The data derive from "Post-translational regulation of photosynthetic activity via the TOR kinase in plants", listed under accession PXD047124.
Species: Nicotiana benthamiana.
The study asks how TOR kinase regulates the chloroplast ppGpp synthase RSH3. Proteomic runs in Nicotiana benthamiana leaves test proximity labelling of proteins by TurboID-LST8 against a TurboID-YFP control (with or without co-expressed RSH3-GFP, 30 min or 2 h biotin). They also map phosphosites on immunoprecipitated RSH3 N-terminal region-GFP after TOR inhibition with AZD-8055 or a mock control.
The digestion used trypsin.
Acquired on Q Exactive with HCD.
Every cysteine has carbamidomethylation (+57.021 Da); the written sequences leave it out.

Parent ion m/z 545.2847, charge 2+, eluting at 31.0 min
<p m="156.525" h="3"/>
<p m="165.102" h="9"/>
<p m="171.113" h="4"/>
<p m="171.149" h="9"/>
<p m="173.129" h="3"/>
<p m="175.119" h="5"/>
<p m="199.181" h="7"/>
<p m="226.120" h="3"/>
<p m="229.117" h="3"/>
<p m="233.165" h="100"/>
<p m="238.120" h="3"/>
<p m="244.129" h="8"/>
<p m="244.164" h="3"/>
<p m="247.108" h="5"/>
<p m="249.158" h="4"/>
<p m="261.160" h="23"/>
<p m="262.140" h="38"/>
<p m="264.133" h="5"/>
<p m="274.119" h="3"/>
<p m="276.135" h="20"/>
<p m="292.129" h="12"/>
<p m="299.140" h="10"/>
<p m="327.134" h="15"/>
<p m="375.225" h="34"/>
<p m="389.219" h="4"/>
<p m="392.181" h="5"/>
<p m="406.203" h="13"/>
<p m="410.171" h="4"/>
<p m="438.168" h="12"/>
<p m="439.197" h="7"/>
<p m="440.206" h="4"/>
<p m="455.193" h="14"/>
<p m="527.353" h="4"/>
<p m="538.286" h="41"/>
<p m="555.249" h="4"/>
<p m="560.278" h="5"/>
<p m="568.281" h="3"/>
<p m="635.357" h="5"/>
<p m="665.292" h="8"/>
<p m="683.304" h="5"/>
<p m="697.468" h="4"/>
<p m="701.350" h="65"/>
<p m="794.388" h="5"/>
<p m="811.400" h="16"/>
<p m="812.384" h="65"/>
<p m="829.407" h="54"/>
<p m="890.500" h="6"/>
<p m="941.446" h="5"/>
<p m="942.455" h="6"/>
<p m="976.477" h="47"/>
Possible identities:
#1 LFQYYLDK, probability 0.99
PTMs: none
Chemical formula: C54H76N10O14
Calculated monoisotopic mass: 1088.5542 Da
Share of listed intensity explained: 81%
Backbone bonds with an ion: 6 of 7
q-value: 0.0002
Peak annotations: 229.117 int. LD; 233.165 a2; 244.129 y2-H2O; 261.160 b2; 262.140 y2; 264.133 int. QY-CO; 276.135 int. FQ; 292.129 int. QY; 299.140 int. YY-CO; 327.134 int. YY; 375.225 y3; 389.219 b3; 392.181 int. YLD; 406.203 y6-H2O++; 439.197 int. FQY; 455.193 int. QYY; 538.286 y4; 555.249 int. YYLD; 701.350 y5; 811.400 b6-NH3; 812.384 y6-NH3; 829.407 y6; 976.477 y7